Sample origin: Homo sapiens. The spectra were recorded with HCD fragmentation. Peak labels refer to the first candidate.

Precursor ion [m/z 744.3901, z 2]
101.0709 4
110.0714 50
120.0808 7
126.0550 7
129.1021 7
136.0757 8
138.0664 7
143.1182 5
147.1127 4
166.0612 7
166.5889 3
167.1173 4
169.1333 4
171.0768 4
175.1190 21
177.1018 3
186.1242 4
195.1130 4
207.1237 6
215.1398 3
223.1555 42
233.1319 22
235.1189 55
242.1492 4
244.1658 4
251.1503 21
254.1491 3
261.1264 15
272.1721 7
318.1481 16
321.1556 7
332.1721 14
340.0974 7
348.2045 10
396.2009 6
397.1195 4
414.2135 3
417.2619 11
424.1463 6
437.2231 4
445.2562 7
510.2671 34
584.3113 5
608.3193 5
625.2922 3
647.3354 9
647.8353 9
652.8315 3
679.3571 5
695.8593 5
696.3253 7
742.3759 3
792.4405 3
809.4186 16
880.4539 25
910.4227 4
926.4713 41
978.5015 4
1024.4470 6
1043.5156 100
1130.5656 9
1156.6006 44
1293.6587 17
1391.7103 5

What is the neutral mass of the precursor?
First m/z − 1.00728, then × 2: 1486.766 Da.

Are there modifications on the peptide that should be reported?
No, none.

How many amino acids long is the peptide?
It contains 13 residues.

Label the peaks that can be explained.
175.1190 = y1 +R; 510.2671 = y4 +TAY; 625.2922 = y5 +D; 696.3253 = y6 +A; 809.4186 = y7 +I; 880.4539 = y8 +A; 1043.5156 = y9 +Y; 1156.6006 = y10 +I; 1293.6587 = y11 +H; 647.3354 = y11(2+); 695.8593 = y12(2+) +P; 195.1130 = b2 +PP; 332.1721 = b3 +H; 445.2562 = b4 +I; 608.3193 = b5 +Y; 679.3571 = b6 +A; 792.4405 = b7 +I; 978.5015 = b9 +AD; 321.1556 = y2-17; 177.1018 = b2-18; 167.1173 = a2; 417.2619 = a4; 207.1237 = PH-28 internal; 223.1555 = HI-28 internal; 235.1189 = PH internal; 251.1503 = HI internal; 348.2045 = PHI internal; 414.2135 = HIY internal; 110.0714 = imm. H; 136.0757 = imm. Y; 647.8353 = y11(2+) 13C

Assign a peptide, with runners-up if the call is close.
PPHIYAIADTAYR
Confidence: 99%

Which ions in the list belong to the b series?
b2, b3, b4, b5, b6, b7 and b9.